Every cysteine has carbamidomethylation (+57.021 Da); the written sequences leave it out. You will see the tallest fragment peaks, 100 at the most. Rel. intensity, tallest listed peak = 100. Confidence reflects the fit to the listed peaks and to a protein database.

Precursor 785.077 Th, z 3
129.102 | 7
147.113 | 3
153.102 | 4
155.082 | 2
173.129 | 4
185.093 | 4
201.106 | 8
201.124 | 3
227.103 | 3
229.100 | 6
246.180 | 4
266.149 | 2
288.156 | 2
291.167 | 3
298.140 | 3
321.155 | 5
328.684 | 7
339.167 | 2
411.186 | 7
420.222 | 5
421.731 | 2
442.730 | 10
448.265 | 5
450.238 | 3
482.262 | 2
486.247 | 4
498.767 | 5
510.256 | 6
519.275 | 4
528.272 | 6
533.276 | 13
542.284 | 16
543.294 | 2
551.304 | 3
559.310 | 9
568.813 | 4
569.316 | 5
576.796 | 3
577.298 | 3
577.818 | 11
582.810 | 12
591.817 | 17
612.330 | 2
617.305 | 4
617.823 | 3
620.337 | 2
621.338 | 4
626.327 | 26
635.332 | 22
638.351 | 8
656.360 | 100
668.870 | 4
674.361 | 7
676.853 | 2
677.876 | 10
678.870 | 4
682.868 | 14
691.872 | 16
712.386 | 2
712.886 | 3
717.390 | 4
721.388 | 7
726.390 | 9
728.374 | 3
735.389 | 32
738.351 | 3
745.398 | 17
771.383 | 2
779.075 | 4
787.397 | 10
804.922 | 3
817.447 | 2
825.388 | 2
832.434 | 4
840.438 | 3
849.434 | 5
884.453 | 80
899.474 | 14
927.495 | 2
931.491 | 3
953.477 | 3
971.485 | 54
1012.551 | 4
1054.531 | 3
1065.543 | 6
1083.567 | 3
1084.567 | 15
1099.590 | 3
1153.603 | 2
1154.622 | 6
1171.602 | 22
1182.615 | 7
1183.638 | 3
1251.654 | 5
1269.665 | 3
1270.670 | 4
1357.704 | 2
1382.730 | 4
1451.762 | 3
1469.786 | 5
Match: KYRPEAPGPSVSLSPMPPSEVK
Estimated confidence: 0.99
Intensity explained: 82%
Cleavages seen: 16 of 21
Protein match: Sodium channel modifier 1 (SCNM1, Q9BWG6)
Species: Homo sapiens
Measured neutral mass: 2352.209 Da
Order not fixed by the main ion series: K1-R3, P4-E5, P18-E20
Peak annotations: y1 (147.113), y2 (246.180), y5 (559.310), y6 (656.360), y6 2+ (328.684), y7 (787.397), y8 (884.453), y8 2+ (442.730), y9 (971.485), y9 2+ (486.247), y10 (1084.567), y11 (1171.602), y12 (1270.670), y13 (1357.704), y16 2+ (804.922), y17 2+ (840.438), y19 2+ (953.477), b3 (448.265), b5 (674.361), b6 (745.398), b7 2+ (421.731), b8 (899.474), b8 2+ (450.238), b9 2+ (498.767), b10 (1083.567), b10 2+ (542.284), b11 (1182.615), b11 2+ (591.817), b12 (1269.665), b12 2+ (635.332), b13 (1382.730), b13 2+ (691.872), b14 (1469.786), b14 2+ (735.389), b16 2+ (849.434), b20 2+ (1054.531), y1-H2O (129.102), y6-H2O (638.351), y11-H2O (1153.603), y11-H2O 2+ (577.298), b6-NH3 (728.374), b10-H2O (1065.543), b10-H2O 2+ (533.276), b11-H2O 2+ (582.810), b12-H2O (1251.654), b12-H2O 2+ (626.327), b13-H2O 2+ (682.868), b14-H2O (1451.762), b14-H2O 2+ (726.390), precursor-H2O 3+ (779.075), int PG (155.082), int SL-CO (173.129), int PS (185.093), int PM-CO (201.106), int SL (201.124), int PE (227.103), int PM (229.100), int SLS (288.156), int PEA (298.140), int PGPS (339.167), int PPSE (411.186), int PPSEV (510.256)

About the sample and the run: The sample originates from Homo sapiens. Digested with trypsin. Fragmentation used: HCD.